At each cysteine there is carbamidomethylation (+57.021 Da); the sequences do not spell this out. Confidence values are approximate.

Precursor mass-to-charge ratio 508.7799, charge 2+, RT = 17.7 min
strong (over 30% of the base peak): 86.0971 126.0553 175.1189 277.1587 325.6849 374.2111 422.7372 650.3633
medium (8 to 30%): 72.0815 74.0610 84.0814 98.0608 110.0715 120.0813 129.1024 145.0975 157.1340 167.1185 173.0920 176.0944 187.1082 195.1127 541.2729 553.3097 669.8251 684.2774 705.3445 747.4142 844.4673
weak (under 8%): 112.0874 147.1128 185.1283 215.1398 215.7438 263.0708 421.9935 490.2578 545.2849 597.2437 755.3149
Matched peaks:
imm(T): 74.0610
imm(R-NH3): 112.0874
a2: 145.0975
int PP-CO: 167.1185
b2: 173.0920
y1: 175.1189
int PP: 195.1127
y5^2+: 277.1587
y6^2+: 325.6849
y7^2+: 374.2111
y8^2+: 422.7372
y5: 553.3097
y6: 650.3633
y7: 747.4142
y8: 844.4673
Leading candidate: ATPPPPPSPR - 0.99
Modifications: none
Chemical formula: C46H73N13O13
Backbone bonds with an ion: 5 of 9
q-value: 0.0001
From protein: ATP-binding protein (Partial match) (FRAAL0035, Q0RUM1)

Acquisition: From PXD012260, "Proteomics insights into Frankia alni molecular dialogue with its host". The origin of the sample is Frankia alni ACN14a. Conditions of this sample: strain: ACN14a. Protein cleavage by trypsin. Instrument used: Q Exactive.